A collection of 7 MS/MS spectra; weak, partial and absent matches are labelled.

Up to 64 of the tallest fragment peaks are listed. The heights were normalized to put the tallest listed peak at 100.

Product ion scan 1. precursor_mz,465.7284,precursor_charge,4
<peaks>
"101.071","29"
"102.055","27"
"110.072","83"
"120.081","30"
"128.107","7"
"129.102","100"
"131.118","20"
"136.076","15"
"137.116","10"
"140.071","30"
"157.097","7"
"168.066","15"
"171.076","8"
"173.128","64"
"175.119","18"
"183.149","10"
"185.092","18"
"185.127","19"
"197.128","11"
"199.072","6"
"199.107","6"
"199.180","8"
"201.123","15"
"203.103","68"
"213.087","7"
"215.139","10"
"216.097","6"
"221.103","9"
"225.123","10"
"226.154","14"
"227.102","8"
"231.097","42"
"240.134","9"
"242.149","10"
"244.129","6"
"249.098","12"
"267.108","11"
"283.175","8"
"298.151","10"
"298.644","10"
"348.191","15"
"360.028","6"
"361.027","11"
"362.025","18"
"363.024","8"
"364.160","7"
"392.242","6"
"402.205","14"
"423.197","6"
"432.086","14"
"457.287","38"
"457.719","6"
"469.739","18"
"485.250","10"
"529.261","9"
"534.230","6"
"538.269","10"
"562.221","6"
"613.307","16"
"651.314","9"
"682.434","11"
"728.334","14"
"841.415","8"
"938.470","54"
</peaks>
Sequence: TELQSPEHPLDQHYR[Label:13C(6)15N(4)] (confidence 0.99)
Mods: a heavy SILAC label on R15 | Formula: C74[13C]6H120N20[15N]4O27 | Mass error: +0.4 ppm | Precursor neutral mass: 1858.884 Da
Peaks accounted for:
<peaks>
"101.071","29" = Q immonium
"102.055","27" = E immonium
"110.072","83" = H immonium
"120.081","30" = ?
"128.107","7" = ?
"129.102","100" = ?
"131.118","20" = ?
"136.076","15" = Y immonium
"137.116","10" = ?
"140.071","30" = ?
"157.097","7" = ?
"168.066","15" = ?
"171.076","8" = ?
"173.128","64" = ?
"175.119","18" = ?
"183.149","10" = ?
"185.092","18" = ?
"185.127","19" = y1+
"197.128","11" = ?
"199.072","6" = ?
"199.107","6" = ?
"199.180","8" = ?
"201.123","15" = ?
"203.103","68" = a2+
"213.087","7" = b2-H2O+
"215.139","10" = ?
"216.097","6" = ?
"221.103","9" = ?
"225.123","10" = ?
"226.154","14" = ?
"227.102","8" = ?
"231.097","42" = b2+
"240.134","9" = ?
"242.149","10" = ?
"244.129","6" = ?
"249.098","12" = ?
"267.108","11" = ?
"283.175","8" = ?
"298.151","10" = ?
"298.644","10" = y4-NH3++
"348.191","15" = y2+
"360.028","6" = ?
"361.027","11" = ?
"362.025","18" = ?
"363.024","8" = ?
"364.160","7" = int PEH
"392.242","6" = ?
"402.205","14" = ?
"423.197","6" = ?
"432.086","14" = ?
"457.287","38" = ?
"457.719","6" = ?
"469.739","18" = y7++
"485.250","10" = y3+
"529.261","9" = y8-H2O++
"534.230","6" = ?
"538.269","10" = y8++
"562.221","6" = ?
"613.307","16" = y4+
"651.314","9" = y10++
"682.434","11" = ?
"728.334","14" = y5+
"841.415","8" = y6+
"938.470","54" = y7+
</peaks>

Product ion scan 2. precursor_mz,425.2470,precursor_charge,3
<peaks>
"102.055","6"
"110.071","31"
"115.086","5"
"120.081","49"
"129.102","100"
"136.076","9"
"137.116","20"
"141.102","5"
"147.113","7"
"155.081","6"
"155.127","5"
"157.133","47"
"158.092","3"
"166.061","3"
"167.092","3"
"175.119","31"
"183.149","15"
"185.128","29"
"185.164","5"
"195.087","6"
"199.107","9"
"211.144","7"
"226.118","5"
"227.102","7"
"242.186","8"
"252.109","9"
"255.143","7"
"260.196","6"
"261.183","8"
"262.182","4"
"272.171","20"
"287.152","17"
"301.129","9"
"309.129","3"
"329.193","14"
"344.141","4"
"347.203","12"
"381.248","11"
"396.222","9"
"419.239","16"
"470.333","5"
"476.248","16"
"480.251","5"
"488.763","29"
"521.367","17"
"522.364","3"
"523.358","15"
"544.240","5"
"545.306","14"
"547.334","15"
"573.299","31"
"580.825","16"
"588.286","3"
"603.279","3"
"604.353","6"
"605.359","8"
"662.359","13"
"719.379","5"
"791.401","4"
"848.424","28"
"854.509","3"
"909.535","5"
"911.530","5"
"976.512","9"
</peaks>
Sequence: LALKE[Carbamidomethyl]DKFPR (confidence 0.40); LALKED[Carbamidomethyl]KFPR (confidence 0.25); LALK[Carbamidomethyl]EDKFPR (confidence 0.05)
Same sequence; the site is what is uncertain.
Precursor neutral mass: 1272.719 Da
Peaks accounted for, assuming the first:
<peaks>
"102.055","6" = ?
"110.071","31" = ?
"115.086","5" = ?
"120.081","49" = F immonium
"129.102","100" = ?
"136.076","9" = ?
"137.116","20" = ?
"141.102","5" = ?
"147.113","7" = ?
"155.081","6" = ?
"155.127","5" = ?
"157.133","47" = a2+
"158.092","3" = y1-NH3+
"166.061","3" = ?
"167.092","3" = ?
"175.119","31" = y1+
"183.149","15" = ?
"185.128","29" = b2+
"185.164","5" = ?
"195.087","6" = ?
"199.107","9" = ?
"211.144","7" = ?
"226.118","5" = ?
"227.102","7" = ?
"242.186","8" = ?
"252.109","9" = ?
"255.143","7" = y2-NH3+
"260.196","6" = ?
"261.183","8" = ?
"262.182","4" = ?
"272.171","20" = y2+
"287.152","17" = ?
"301.129","9" = ?
"309.129","3" = ?
"329.193","14" = ?
"344.141","4" = ?
"347.203","12" = ?
"381.248","11" = ?
"396.222","9" = ?
"419.239","16" = y3+
"470.333","5" = ?
"476.248","16" = ?
"480.251","5" = y7-NH3++
"488.763","29" = y7++
"521.367","17" = ?
"522.364","3" = ?
"523.358","15" = ?
"544.240","5" = ?
"545.306","14" = y8++
"547.334","15" = y4+
"573.299","31" = ?
"580.825","16" = y9++
"588.286","3" = ?
"603.279","3" = ?
"604.353","6" = ?
"605.359","8" = ?
"662.359","13" = y5+
"719.379","5" = ?
"791.401","4" = ?
"848.424","28" = y6+
"854.509","3" = ?
"909.535","5" = ?
"911.530","5" = ?
"976.512","9" = y7+
</peaks>

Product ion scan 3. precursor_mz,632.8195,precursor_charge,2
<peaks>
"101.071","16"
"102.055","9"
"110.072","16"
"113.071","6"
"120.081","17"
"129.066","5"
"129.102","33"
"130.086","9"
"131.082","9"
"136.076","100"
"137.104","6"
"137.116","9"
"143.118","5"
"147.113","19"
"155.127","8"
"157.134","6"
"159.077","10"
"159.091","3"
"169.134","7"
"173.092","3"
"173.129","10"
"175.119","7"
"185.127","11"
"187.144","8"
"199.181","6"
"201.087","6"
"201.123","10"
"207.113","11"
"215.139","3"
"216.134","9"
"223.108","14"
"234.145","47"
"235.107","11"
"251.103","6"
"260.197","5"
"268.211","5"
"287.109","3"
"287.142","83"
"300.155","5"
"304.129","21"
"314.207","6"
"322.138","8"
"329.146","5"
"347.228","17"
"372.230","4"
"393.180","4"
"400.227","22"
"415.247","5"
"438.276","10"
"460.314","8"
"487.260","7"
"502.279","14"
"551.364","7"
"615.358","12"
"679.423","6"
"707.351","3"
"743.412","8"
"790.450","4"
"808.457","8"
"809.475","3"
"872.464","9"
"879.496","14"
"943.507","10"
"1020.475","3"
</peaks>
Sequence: ASYAEQLSM[Oxidation]LK[Label:13C(6)15N(2)] (confidence 0.99)
Mods: oxidation on M9 and a heavy SILAC label on K11 | Formula: C48[13C]6H89N11[15N]2O19S | Mass error: -1.3 ppm | Precursor neutral mass: 1263.624 Da
Peaks accounted for:
<peaks>
"101.071","16" = Q immonium
"102.055","9" = E immonium
"110.072","16" = ?
"113.071","6" = ?
"120.081","17" = ?
"129.066","5" = ?
"129.102","33" = ?
"130.086","9" = ?
"131.082","9" = a2+
"136.076","100" = Y immonium
"137.104","6" = ?
"137.116","9" = y1-H2O+
"143.118","5" = ?
"147.113","19" = ?
"155.127","8" = y1+
"157.134","6" = ?
"159.077","10" = b2+
"159.091","3" = ?
"169.134","7" = ?
"173.092","3" = ?
"173.129","10" = ?
"175.119","7" = ?
"185.127","11" = ?
"187.144","8" = ?
"199.181","6" = ?
"201.087","6" = ?
"201.123","10" = ?
"207.113","11" = ?
"215.139","3" = ?
"216.134","9" = ?
"223.108","14" = ?
"234.145","47" = ?
"235.107","11" = ?
"251.103","6" = ?
"260.197","5" = ?
"268.211","5" = y2+
"287.109","3" = ?
"287.142","83" = ?
"300.155","5" = ?
"304.129","21" = b3-H2O+
"314.207","6" = ?
"322.138","8" = b3+
"329.146","5" = int AEQ
"347.228","17" = ?
"372.230","4" = ?
"393.180","4" = b4+
"400.227","22" = ?
"415.247","5" = y3+
"438.276","10" = ?
"460.314","8" = ?
"487.260","7" = ?
"502.279","14" = y4+
"551.364","7" = y5-CH4SO+
"615.358","12" = y5+
"679.423","6" = y6-CH4SO+
"707.351","3" = ?
"743.412","8" = ?
"790.450","4" = ?
"808.457","8" = ?
"809.475","3" = ?
"872.464","9" = y7+
"879.496","14" = ?
"943.507","10" = y8+
"1020.475","3" = ?
</peaks>

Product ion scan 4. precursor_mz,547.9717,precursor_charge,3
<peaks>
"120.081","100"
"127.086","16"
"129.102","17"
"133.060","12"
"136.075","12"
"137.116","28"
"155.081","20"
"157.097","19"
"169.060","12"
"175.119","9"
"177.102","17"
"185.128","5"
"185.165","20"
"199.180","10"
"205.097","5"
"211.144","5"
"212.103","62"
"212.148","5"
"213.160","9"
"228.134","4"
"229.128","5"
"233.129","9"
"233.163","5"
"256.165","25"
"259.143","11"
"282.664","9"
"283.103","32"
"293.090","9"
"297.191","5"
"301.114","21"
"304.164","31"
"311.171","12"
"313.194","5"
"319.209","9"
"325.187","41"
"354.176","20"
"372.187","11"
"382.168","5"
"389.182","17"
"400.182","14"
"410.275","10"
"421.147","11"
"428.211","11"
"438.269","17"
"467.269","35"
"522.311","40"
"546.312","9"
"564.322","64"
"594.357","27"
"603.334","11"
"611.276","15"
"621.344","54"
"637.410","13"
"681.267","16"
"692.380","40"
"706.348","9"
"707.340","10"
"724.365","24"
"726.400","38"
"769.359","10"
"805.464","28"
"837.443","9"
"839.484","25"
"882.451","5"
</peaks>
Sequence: EGNVPNIIIAGPPGTGK[Label:13C(6)15N(2)] (confidence 0.99)
Mods: a heavy SILAC label on K17 | Formula: C66[13C]6H120N18[15N]2O23 | Mass error: -2.7 ppm | Precursor neutral mass: 1640.893 Da
Peaks accounted for:
<peaks>
"120.081","100" = ?
"127.086","16" = ?
"129.102","17" = ?
"133.060","12" = ?
"136.075","12" = ?
"137.116","28" = y1-H2O+
"155.081","20" = ?
"157.097","19" = ?
"169.060","12" = b2-H2O+
"175.119","9" = ?
"177.102","17" = ?
"185.128","5" = ?
"185.165","20" = ?
"199.180","10" = ?
"205.097","5" = ?
"211.144","5" = ?
"212.103","62" = ?
"212.148","5" = y2+
"213.160","9" = ?
"228.134","4" = ?
"229.128","5" = ?
"233.129","9" = ?
"233.163","5" = ?
"256.165","25" = ?
"259.143","11" = ?
"282.664","9" = y6++
"283.103","32" = b3-H2O+
"293.090","9" = ?
"297.191","5" = ?
"301.114","21" = b3+
"304.164","31" = ?
"311.171","12" = y7++
"313.194","5" = y3+
"319.209","9" = ?
"325.187","41" = int PNI
"354.176","20" = ?
"372.187","11" = a4+
"382.168","5" = b4-H2O+
"389.182","17" = ?
"400.182","14" = b4+
"410.275","10" = ?
"421.147","11" = ?
"428.211","11" = ?
"438.269","17" = int PNII
"467.269","35" = y5+
"522.311","40" = ?
"546.312","9" = y6-H2O+
"564.322","64" = y6+
"594.357","27" = ?
"603.334","11" = y7-H2O+
"611.276","15" = b6+
"621.344","54" = y7+
"637.410","13" = ?
"681.267","16" = ?
"692.380","40" = y8+
"706.348","9" = b7-H2O+
"707.340","10" = b7-NH3+
"724.365","24" = b7+
"726.400","38" = ?
"769.359","10" = ?
"805.464","28" = y9+
"837.443","9" = b8+
"839.484","25" = ?
"882.451","5" = ?
</peaks>

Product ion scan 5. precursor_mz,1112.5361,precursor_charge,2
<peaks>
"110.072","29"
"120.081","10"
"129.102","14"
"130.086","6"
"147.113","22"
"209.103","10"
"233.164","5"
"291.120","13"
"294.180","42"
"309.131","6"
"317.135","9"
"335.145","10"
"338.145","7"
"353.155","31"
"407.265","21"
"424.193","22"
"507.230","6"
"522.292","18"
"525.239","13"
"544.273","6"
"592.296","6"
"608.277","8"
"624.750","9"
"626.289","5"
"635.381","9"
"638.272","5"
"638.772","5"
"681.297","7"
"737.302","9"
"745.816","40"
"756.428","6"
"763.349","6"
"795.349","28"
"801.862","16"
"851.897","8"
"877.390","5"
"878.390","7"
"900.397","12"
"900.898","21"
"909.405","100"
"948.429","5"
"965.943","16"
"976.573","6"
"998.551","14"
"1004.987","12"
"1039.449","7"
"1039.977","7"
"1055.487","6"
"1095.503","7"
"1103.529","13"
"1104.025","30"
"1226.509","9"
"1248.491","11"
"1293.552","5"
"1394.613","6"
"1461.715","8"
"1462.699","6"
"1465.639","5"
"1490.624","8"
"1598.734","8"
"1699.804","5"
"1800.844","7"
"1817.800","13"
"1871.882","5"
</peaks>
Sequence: no confident match
Precursor neutral mass: 2223.058 Da

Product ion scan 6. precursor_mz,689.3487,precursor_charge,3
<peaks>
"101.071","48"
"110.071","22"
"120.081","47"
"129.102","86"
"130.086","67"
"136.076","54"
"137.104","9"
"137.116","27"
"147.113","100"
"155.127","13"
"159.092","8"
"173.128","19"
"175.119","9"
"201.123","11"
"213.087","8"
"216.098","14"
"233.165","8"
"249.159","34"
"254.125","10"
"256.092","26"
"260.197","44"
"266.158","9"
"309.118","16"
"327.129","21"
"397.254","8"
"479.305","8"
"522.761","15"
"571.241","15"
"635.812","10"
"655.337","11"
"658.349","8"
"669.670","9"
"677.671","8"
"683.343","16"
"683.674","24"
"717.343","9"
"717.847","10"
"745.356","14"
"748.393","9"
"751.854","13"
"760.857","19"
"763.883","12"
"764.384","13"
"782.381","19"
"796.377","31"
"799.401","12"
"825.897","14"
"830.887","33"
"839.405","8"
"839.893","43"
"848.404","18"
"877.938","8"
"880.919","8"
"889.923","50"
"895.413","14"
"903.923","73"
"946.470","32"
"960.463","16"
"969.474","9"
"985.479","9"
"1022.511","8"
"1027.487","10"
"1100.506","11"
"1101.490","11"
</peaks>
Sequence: no peptide assigned
Precursor neutral mass: 2065.024 Da

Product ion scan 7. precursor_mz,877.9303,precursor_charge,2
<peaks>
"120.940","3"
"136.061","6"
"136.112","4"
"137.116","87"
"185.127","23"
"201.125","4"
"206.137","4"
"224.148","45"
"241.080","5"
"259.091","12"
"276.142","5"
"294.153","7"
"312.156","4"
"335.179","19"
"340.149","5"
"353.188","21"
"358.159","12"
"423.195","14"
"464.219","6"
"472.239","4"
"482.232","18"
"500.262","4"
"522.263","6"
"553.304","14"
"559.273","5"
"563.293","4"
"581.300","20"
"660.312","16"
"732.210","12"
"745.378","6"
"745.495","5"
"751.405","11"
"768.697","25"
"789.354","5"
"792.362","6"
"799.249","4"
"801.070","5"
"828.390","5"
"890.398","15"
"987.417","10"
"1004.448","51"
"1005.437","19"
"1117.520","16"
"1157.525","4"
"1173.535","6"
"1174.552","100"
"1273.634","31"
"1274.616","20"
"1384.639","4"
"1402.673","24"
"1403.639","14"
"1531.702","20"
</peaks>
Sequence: SK[Label:13C(6)15N(2)]EEVGINTETSSAER[Label:13C(6)15N(4)] (confidence 0.99)
Mods: a heavy SILAC label on K2 and a heavy SILAC label on R16 | Formula: C57[13C]12H117N15[15N]6O31 | Mass error: +0.7 ppm | Precursor neutral mass: 1753.846 Da
Peaks accounted for:
<peaks>
"120.940","3" = ?
"136.061","6" = ?
"136.112","4" = ?
"137.116","87" = ?
"185.127","23" = y1+
"201.125","4" = ?
"206.137","4" = b2-H2O+
"224.148","45" = b2+
"241.080","5" = int EE-H2O
"259.091","12" = int EE
"276.142","5" = ?
"294.153","7" = ?
"312.156","4" = ?
"335.179","19" = b3-H2O+
"340.149","5" = int EEV-H2O
"353.188","21" = b3+
"358.159","12" = int EEV
"423.195","14" = ?
"464.219","6" = b4-H2O+
"472.239","4" = y4+
"482.232","18" = b4+
"500.262","4" = ?
"522.263","6" = ?
"553.304","14" = a5+
"559.273","5" = y5+
"563.293","4" = b5-H2O+
"581.300","20" = b5+
"660.312","16" = y6+
"732.210","12" = ?
"745.378","6" = ?
"745.495","5" = ?
"751.405","11" = b7+
"768.697","25" = ?
"789.354","5" = y7+
"792.362","6" = ?
"799.249","4" = ?
"801.070","5" = ?
"828.390","5" = ?
"890.398","15" = y8+
"987.417","10" = y9-NH3+
"1004.448","51" = y9+
"1005.437","19" = ?
"1117.520","16" = y10+
"1157.525","4" = y11-NH3+
"1173.535","6" = ?
"1174.552","100" = y11+
"1273.634","31" = y12+
"1274.616","20" = ?
"1384.639","4" = y13-H2O+
"1402.673","24" = y13+
"1403.639","14" = ?
"1531.702","20" = y14+
</peaks>

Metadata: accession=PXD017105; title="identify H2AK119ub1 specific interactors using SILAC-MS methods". Sample origin: Homo sapiens. The sample: strain: HEK293T; material: nuclear extract pull-down; extract: mononucleosome pull-down, in-gel digest; bait: H2AK119ub1 mononucleosome and unmodified H2A mononucleosome mixed. Proteolytic enzyme: trypsin. How were the spectra acquired? On Q Exactive, using HCD.